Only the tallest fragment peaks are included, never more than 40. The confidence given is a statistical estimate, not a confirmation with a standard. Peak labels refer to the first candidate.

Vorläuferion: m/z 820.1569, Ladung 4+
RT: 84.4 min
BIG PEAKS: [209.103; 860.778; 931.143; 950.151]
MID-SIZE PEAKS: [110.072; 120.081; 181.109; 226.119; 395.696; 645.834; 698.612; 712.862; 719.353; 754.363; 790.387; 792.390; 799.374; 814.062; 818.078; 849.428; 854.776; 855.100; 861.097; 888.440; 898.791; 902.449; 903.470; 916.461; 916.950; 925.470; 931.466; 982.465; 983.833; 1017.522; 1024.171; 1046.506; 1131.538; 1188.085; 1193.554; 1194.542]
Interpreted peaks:
mz,ion
792.390,y13^2
1131.538,y19^2
1188.085,y20^2
209.103,b2
719.353,b7
790.387,b8
395.696,b8^2
903.470,b9
916.461,b17^2
1046.506,b19-18^2
181.109,a2
110.072,imm H
120.081,imm F
Peptide call: HAPQVADAILGNQMFTHYDRAHIAQLCEK (prob. 0.90)
Share of listed intensity explained: 28%
Bonds covered: 7 of 28
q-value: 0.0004
Cleavage: one end was not made by the enzyme

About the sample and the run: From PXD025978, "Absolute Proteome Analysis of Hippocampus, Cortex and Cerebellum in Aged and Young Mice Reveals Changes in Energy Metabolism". Source species: Mus musculus. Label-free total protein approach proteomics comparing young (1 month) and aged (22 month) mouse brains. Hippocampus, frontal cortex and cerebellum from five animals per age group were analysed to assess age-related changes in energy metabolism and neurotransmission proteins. Sample conditions: strain: C57BL/10J; extract: SDS lysate, MED FASP LysC and trypsin digest. Protein cleavage by trypsin. Precursors were fragmented using HCD; instrument: Q Exactive HF.